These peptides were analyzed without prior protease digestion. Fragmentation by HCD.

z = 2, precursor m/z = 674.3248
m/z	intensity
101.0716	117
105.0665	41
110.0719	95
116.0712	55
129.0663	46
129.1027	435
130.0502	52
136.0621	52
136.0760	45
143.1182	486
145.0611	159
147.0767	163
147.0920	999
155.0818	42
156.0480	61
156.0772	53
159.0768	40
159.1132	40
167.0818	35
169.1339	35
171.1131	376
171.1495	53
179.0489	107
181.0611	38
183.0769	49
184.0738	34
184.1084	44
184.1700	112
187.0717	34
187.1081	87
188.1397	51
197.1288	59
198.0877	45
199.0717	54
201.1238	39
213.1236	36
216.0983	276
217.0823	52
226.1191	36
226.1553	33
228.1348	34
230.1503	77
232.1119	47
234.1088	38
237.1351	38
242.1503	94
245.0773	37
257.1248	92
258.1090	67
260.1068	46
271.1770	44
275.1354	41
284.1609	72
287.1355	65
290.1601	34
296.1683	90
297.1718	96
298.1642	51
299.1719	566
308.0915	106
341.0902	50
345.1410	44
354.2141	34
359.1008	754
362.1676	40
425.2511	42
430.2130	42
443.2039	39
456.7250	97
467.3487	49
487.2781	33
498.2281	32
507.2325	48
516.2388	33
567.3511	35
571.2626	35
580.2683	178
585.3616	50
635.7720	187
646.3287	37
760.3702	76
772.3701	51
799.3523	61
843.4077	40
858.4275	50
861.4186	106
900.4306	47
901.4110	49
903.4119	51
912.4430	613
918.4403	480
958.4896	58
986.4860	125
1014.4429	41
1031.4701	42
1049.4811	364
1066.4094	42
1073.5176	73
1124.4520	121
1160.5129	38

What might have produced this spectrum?
GLQMGTNRGASQAG (confident)

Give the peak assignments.
101.0716 [immonium Q], 129.0663 [y2-H2O], 143.1182 [a2], 147.0767 [y2], 171.1131 [b2], 198.0877 [internal GAS-H2O], 216.0983 [internal GAS], 257.1248 [y3-H2O], 258.1090 [y3-NH3], 271.1770 [a3], 275.1354 [y3], 287.1355 [internal ASQ], 299.1719 [b3], 345.1410 [y4-NH3], 362.1676 [y4], 430.2130 [b4], 516.2388 [y11-H2O^2], 580.2683 [y12-H2O^2], 646.3287 [y7], 760.3702 [y8], 843.4077 [y9-H2O], 858.4275 [b8], 861.4186 [y9], 900.4306 [y10-H2O], 901.4110 [y10-NH3], 918.4403 [y10], 958.4896 [a10], 986.4860 [b10], 1031.4701 [y11-H2O], 1049.4811 [y11], 1073.5176 [b11], 1160.5129 [y12-NH3]

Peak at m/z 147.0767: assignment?
m/z 147.0767: y2, the last 2 residues (AG), charge 1+.

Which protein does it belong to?
Transgelin-2 (Tagln2, Q9WVA4), residues 175 to 188.

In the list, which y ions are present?
y2, y3, y4, y7, y8, y9, y10 and y11.

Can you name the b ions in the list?
b2, b3, b4, b8, b10 and b11.